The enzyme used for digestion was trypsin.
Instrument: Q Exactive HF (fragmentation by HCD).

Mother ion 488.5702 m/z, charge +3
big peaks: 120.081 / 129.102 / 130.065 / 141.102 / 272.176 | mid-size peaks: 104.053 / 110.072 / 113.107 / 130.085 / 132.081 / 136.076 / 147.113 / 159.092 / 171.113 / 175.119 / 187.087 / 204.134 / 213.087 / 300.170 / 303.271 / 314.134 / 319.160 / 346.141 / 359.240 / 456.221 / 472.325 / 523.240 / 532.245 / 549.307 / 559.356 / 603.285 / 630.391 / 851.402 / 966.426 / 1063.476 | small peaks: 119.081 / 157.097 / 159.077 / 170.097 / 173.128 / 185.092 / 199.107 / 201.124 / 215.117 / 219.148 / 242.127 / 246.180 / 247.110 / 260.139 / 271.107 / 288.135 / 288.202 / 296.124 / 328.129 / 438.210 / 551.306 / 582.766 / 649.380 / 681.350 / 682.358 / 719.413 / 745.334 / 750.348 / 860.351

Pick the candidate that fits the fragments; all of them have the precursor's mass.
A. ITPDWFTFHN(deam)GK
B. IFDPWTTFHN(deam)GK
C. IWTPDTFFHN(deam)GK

Which one? C, IWTPDTFFHN(deam)GK. Matched b and y ions per candidate: 6 for A, 5 for B and 12 for C.

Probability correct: 0.99
Annotation:
m/z 110.07: imm. H
m/z 120.08: imm. F
m/z 129.10: y(1)-H2O
m/z 130.09: y(1)-NH3
m/z 147.11: y(1)
m/z 159.09: imm. W
m/z 171.11: internal TP-CO
m/z 185.09: internal PD-CO
m/z 199.11: internal TP
m/z 204.13: y(2)
m/z 213.09: internal PD
m/z 260.14: internal WT-CO
m/z 272.18: a(2)
m/z 288.14: internal WT
m/z 296.12: internal TPD-H2O
m/z 300.17: b(2)
m/z 314.13: internal TPD
m/z 319.16: y(3)
m/z 438.21: y(4)-H2O
m/z 456.22: y(4)
m/z 523.24: y(9)-H2O++
m/z 532.25: y(9)++
m/z 582.77: y(10)++
m/z 603.29: y(5)
m/z 750.35: y(6)
m/z 851.40: y(7)
m/z 966.43: y(8)
m/z 1063.48: y(9)